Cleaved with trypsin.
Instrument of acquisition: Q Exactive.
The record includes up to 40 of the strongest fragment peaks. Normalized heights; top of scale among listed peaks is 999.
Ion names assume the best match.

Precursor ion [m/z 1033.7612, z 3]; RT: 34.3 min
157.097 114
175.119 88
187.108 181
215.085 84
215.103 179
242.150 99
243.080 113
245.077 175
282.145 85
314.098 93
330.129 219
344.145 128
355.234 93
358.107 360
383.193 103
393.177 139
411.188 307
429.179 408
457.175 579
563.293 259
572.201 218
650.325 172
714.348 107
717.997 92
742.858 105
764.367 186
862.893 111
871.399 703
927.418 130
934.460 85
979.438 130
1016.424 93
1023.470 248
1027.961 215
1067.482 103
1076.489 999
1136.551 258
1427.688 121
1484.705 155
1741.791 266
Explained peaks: 175.119 = y1+, 563.293 = y5+, 650.325 = y6+, 764.367 = y7+, 1023.470 = y9+, 1136.551 = y10+, 1427.688 = y13+, 714.348 = y13++, 1484.705 = y14+, 742.858 = y14++, 1741.791 = y16+, 871.399 = y16++, 979.438 = y18++, 1027.961 = y19++, 1076.489 = y20++, 243.080 = b2+, 358.107 = b3+, 457.175 = b4+, 572.201 = b5+, 862.893 = y16-NH3++, 1067.482 = y20-H2O++, 215.085 = a2+, 429.179 = a4+, 187.108 = int. VD-CO, 215.103 = int. VD, 245.077 = int. DE, 282.145 = int. SPP, 330.129 = int. DVD, 344.145 = int. VDE, 411.188 = int. PPSE
Proposed sequence: C[Pyro-carbamidomethyl]VDVDEC[Carbamidomethyl]SPPSEPC[Carbamidomethyl]GPGHLC[Carbamidomethyl]VNSPGSFR
Match probability: 75%
Observed mass: 3098.262 Da